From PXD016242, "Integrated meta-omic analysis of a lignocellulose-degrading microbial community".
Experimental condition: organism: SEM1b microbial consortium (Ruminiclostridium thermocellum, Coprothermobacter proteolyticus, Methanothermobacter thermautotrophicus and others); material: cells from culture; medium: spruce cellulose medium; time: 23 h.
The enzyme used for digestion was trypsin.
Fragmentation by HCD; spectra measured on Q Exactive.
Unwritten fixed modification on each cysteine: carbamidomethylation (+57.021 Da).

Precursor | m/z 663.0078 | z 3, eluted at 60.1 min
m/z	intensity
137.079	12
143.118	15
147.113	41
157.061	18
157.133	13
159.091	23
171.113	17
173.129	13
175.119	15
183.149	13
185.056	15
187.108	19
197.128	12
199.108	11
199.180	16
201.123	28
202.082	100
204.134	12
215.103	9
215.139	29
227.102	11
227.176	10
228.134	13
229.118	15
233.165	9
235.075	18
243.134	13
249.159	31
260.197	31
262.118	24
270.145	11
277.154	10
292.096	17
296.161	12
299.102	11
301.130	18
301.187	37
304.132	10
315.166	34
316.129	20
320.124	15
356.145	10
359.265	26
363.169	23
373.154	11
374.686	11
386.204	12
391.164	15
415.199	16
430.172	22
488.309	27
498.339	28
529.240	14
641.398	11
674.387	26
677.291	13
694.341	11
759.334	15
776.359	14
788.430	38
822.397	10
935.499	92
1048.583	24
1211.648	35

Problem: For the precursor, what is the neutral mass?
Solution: Evaluating 3 × (m/z − 1.00728) gives 1986.002 Da.

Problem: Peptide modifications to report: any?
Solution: Yes, the peptide is modified: oxidation on M6.

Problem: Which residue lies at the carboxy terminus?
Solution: K, lysine.

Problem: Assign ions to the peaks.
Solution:
y1: 147.113
immonium W: 159.091
b2-NH3: 185.056
int EV-CO: 201.123
b2: 202.082
int NL: 228.134
int EV: 229.118
int SM(ox): 235.075
int YI-CO: 249.159
y2: 260.197
int FN: 262.118
int YI: 277.154
int SM(ox)G: 292.096
int NW: 301.130
int M(ox)GV: 304.132
b3: 315.166
int WE: 316.129
y3: 359.265
b4: 386.204
int SM(ox)GV: 391.164
int WEV: 415.199
int NWE: 430.172
y4: 488.309
int NWEV: 529.240
y5: 674.387
b7: 677.291
b8-NH3: 759.334
b8: 776.359
y6: 788.430
y7: 935.499
y8: 1048.583
y9: 1211.648

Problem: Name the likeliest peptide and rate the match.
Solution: SNLASM(ox)GVYIFNWEVLK
Match confidence: 0.99

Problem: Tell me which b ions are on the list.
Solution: b2, b3, b4, b7 and b8.

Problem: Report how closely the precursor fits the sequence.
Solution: Expected m/z 663.0046; deviation +4.8 ppm.

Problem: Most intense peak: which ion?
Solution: That's b2 at m/z 202.082, in other words the first 2 residues (SN), charge 1+.

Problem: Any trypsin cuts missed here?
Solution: No.